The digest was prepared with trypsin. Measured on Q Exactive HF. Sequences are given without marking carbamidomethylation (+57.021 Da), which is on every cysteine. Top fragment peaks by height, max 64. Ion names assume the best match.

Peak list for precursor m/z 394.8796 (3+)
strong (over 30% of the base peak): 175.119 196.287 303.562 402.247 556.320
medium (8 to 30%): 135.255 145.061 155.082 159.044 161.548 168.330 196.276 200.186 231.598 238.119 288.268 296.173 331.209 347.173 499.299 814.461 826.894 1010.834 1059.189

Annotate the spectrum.
- y1 +R, 175.119
- y3 +GV, 331.209
- y4 +A, 402.247
- y5 +P, 499.299
- y6 +G, 556.320
- b2 +SG, 145.061

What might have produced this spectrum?
1. SGQPGTVGPAGVR (0.99)

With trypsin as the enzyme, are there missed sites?
Missed sites: 0.

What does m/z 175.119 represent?
The signal at m/z 175.119 corresponds to y1, namely the last residue (R), charge 1+.

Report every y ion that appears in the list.
y1, y3, y4, y5 and y6.

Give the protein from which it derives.
Collagen type I alpha 2 chain (COL1A2, F6RTI8), residues 1066 to 1078.